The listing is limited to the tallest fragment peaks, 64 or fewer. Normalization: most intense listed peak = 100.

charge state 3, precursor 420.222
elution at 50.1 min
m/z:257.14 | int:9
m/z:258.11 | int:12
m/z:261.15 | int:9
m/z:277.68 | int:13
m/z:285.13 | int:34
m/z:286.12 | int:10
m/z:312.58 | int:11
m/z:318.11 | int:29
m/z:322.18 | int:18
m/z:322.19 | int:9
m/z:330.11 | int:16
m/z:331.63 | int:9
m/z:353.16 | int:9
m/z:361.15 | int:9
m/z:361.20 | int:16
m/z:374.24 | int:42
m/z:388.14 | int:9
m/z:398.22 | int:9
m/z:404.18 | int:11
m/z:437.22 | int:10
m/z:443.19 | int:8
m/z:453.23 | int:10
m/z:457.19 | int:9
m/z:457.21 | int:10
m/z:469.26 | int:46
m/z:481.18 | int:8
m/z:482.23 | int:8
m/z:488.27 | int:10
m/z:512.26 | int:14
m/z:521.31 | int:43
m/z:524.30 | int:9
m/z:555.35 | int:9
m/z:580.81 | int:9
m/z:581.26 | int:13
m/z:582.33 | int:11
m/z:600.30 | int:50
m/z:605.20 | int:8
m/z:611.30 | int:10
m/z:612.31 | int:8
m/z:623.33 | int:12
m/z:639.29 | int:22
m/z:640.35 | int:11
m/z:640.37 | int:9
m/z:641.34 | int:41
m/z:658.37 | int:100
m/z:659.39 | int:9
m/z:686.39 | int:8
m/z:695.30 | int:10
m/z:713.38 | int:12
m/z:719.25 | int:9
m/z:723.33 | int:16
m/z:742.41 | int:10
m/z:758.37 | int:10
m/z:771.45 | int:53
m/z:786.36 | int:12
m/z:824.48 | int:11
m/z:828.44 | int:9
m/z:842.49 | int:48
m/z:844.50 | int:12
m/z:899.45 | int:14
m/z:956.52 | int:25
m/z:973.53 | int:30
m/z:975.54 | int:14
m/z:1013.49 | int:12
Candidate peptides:
#1 VGEMALHFLNK: 90%
Intensity explained: 44%
Bond coverage: 7 of 10
Stretches of unproven order: V1-E3, N10-K11
Annotation: {"658.37": "y5+", "771.45": "y6+", "842.49": "y7+", "469.26": "internal ALHF", "521.31": "y4+", "374.24": "y3+", "641.34": "y5-NH3+", "973.53": "y8+", "318.11": "internal GEM", "512.26": "internal HFLN", "453.23": "internal MALH", "322.19": "internal ALH", "261.15": "y2+", "398.22": "internal LHF"}

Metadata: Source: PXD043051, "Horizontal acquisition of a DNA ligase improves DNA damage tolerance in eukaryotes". Sample origin: Adineta vaga. Conditions of this sample: material: whole animal soluble protein extract. The proteins had been digested by trypsin. These spectra were measured on timsTOF Pro.